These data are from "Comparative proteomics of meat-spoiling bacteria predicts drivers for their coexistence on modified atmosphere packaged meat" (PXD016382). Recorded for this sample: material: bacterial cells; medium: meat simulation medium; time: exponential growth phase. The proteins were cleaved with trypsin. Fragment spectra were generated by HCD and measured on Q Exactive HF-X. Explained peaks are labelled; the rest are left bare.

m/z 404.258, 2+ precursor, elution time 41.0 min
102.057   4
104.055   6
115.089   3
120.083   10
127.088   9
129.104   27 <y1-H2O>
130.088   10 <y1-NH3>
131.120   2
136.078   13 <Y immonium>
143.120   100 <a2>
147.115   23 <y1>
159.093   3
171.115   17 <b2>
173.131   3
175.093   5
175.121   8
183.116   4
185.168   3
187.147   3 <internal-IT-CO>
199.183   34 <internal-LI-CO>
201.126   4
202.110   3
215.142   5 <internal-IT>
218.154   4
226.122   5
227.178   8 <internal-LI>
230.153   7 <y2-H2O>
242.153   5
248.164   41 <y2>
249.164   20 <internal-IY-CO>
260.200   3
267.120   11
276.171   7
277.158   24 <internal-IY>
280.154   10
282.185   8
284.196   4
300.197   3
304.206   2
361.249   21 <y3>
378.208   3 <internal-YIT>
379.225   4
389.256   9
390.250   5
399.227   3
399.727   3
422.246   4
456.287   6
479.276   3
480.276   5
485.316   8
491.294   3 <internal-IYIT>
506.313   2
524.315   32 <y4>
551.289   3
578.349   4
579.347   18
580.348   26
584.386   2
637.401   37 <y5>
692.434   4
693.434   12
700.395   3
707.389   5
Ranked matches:
1) GLIYITK	50%
2) GIIYITK	50%
Precursor neutral mass: 806.501 Da